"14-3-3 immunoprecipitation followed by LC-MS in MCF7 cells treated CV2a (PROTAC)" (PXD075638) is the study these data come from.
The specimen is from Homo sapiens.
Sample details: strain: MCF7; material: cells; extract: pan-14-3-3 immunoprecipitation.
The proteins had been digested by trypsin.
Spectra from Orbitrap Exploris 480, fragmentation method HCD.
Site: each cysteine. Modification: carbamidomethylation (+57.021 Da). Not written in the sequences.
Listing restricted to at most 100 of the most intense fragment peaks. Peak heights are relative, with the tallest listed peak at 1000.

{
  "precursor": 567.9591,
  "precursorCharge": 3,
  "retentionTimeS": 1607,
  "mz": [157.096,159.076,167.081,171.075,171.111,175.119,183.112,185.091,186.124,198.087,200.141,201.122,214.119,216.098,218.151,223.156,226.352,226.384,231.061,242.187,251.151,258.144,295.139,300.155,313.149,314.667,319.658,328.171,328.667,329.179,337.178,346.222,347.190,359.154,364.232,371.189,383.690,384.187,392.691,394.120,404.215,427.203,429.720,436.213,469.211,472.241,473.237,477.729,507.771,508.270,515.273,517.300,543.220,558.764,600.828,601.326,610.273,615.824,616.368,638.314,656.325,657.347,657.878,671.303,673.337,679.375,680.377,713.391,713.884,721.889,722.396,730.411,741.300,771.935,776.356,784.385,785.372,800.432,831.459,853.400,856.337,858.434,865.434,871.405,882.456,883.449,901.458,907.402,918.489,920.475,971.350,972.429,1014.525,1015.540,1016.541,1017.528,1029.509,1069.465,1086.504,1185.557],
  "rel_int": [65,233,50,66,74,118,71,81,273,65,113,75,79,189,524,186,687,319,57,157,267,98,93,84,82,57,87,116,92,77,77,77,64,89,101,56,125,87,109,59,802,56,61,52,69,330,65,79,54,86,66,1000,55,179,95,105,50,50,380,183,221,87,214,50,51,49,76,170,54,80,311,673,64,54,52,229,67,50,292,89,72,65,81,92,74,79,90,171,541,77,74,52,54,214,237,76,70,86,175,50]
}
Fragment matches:
218.151  y2 +AK
347.190  y3 +E
404.215  y4 +G
517.300  y5 +L
616.368  y6 +V
730.411  y7 +N
831.459  y8 +T
918.489  y9 +S
615.824  y12²⁺ +PSQ
673.337  y13²⁺ +D
242.187  b2 +LK
472.241  b4 +DD
656.325  b6 +PS
328.667  b6²⁺
784.385  b7 +Q
392.691  b7²⁺
436.213  b8²⁺ +S
1086.504  b10 +TN
200.141  y2-H2O
201.122  y2-NH3
329.179  y3-H2O
713.391  y7-NH3
901.458  y9-NH3
638.314  b6-H2O
319.658  b6-H2O²⁺
383.690  b7-H2O²⁺
384.187  b7-NH3²⁺
853.400  b8-H2O
427.203  b8-H2O²⁺
477.729  b9-H2O²⁺
157.096  int PS-CO
167.081  int PS-H2O
185.091  int PS
186.124  int NV-CO
198.087  int SQ-H2O
214.119  int NV
216.098  int SQ
231.061  int DD
295.139  int PSQ-H2O
300.155  int LGE
313.149  int PSQ
359.154  int KDD
Top hit: LKDDPSQSTNVLGEAK (0.99)
Calculated mass: 1700.8581 Da | Mass error: -1.5 ppm | Explained intensity: 56% | Backbone bonds with an ion: 12 of 15 | Source protein: Immunoglobulin G-binding protein A (spa, P38507) | Residues: 129-144 | Protein's organism: Staphylococcus aureus | Observed mass: 1700.855 Da | Termini: one end was not made by the enzyme | Stretches of unproven order: L1-K2, P5-S6, A15-K16